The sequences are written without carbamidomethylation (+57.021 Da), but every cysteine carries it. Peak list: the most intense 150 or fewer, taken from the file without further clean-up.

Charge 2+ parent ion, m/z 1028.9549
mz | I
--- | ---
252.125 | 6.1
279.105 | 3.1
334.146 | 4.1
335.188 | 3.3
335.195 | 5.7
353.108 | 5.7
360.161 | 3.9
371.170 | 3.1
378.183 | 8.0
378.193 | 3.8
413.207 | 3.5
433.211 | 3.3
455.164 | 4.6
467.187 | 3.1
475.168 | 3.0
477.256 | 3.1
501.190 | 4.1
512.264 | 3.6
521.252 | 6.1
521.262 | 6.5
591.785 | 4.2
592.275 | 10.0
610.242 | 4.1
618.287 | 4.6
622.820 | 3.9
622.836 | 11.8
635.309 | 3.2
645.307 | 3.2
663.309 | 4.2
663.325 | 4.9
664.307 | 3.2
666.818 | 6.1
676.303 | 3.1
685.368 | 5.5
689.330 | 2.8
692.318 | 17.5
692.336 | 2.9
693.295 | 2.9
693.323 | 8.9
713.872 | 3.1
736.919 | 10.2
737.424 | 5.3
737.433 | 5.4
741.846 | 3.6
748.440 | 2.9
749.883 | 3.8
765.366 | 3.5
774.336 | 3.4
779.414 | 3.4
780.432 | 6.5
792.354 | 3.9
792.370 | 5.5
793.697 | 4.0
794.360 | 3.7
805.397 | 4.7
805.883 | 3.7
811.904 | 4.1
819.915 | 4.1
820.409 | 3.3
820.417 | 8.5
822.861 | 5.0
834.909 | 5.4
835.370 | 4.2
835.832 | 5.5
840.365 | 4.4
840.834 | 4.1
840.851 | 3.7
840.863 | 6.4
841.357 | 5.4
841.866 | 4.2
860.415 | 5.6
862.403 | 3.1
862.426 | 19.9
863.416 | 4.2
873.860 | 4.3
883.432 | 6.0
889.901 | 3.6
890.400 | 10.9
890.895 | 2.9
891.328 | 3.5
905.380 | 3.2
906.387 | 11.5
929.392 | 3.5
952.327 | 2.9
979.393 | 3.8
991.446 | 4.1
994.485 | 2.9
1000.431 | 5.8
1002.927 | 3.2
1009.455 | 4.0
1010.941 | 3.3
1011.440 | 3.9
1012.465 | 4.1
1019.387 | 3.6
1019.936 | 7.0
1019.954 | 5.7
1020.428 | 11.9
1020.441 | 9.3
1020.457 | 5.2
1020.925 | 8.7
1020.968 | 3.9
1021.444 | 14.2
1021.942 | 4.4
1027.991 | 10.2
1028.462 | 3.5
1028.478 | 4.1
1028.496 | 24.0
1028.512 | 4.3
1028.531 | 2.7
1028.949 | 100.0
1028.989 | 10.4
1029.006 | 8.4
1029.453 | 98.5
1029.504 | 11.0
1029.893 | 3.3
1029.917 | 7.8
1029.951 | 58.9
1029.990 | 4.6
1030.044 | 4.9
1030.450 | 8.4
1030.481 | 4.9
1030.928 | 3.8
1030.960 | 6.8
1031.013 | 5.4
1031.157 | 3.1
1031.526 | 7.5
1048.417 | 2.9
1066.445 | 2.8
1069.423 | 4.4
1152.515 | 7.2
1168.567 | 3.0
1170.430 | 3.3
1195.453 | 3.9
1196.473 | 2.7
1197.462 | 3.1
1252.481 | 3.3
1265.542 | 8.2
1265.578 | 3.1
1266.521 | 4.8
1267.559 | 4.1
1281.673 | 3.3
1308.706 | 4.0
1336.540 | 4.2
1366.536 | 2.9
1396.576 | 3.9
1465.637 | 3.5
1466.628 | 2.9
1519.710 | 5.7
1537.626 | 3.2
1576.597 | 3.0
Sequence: FMVVDAENCEGIGNGETSK
Chance of being right: 0.99
Alternatives: none
Theoretical neutral mass: 2055.8878 Da
Precursor mass error: +3.6 ppm
Intensity explained: 39%
Source protein: YkgJ family cysteine cluster protein (NEF87_002833, A0ABY6HT71)
Species: Candidatus Lokiarchaeum
Measured neutral mass: 2055.895 Da
Matched peaks: y3 (335.195); b3 (378.183); b4 (477.256); y5 (521.252); b5 (592.275); y6 (635.309); b6-H2O (645.307); b6 (663.325); y7 (692.318); y7 iso1 (693.323); b7-H2O (774.336); b7 (792.354); y8 (805.397); y16++ (840.365); y16++ iso1 (840.863); y16++ iso2 (841.357); y16++ iso3 (841.866); y9 (862.426); y17++ (889.901); b8 (906.387); precursor-H2O++ (1019.954); precursor-NH3++ (1020.428); precursor-H2O++ iso1 (1020.457); precursor-NH3++ iso1 (1020.925); precursor-H2O++ iso2 (1020.968); precursor++ (1028.949); precursor++ iso1 (1029.453); b9-H2O (1048.417); b9 (1066.445); b10 (1195.453); b11 (1252.481); y12 (1265.542); y14 (1465.637); y14 iso1 (1466.628)

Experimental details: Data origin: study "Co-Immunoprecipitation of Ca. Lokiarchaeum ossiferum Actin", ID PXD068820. organism=Candidatus Lokiarchaeum ossiferum. Enzyme: trypsin. The instrument was timsTOF HT.